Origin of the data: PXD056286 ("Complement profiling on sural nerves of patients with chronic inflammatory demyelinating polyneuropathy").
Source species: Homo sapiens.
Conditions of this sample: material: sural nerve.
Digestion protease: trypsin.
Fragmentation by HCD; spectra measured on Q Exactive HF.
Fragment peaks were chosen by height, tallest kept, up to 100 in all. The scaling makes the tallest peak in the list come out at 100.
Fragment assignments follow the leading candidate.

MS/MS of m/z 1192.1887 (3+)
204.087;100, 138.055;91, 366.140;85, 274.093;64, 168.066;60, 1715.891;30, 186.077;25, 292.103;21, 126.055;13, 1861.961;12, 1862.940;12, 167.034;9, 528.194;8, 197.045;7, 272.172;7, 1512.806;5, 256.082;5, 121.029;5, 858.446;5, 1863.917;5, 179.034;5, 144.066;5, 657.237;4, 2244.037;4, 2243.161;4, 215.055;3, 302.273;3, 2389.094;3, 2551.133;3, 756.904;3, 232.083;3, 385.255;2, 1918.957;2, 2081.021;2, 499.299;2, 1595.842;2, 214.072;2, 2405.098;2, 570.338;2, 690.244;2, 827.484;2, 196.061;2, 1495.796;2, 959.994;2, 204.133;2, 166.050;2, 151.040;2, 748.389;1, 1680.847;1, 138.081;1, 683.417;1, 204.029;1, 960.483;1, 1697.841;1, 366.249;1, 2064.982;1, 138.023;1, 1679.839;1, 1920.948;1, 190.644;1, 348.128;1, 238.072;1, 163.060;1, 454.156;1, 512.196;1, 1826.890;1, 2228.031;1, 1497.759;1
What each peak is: 138.055 = HexNAc fragment oxonium; 144.066 = HexNAc fragment oxonium; 168.066 = HexNAc-2H2O oxonium; 186.077 = HexNAc-H2O oxonium; 204.087 = HexNAc oxonium; 272.172 = y2; 274.093 = NeuAc-H2O oxonium; 292.103 = NeuAc oxonium; 366.140 = HexHexNAc oxonium; 385.255 = y3; 499.299 = y4; 512.196 = HexHexNAcFuc oxonium; 528.194 = Hex2HexNAc oxonium; 570.338 = y5; 657.237 = HexHexNAcNeuAc oxonium; 683.417 = y6; 756.904 = Y0^2; 827.484 = y8; 858.446 = Y1^2; 959.994 = Y2^2; 1512.806 = Y0; 1715.891 = Y1; 1861.961 = Y1+Fuc; 1918.957 = Y2; 2081.021 = Y3; 2405.098 = Y5
Peptide matches:
* ITDIEN[+2059.7349]GSLANIPR as its M+2 isotope	0.90
Modified residues: an N-glycan of composition HexNAc4Hex5Fuc1NeuAc1 on N6; Molecular formula: C143H238N24O80; Matched intensity: 82%; Bonds covered: 6 of 13; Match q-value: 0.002; Protein match: Asporin (ASPN, Q9BXN1); Residues: 277-290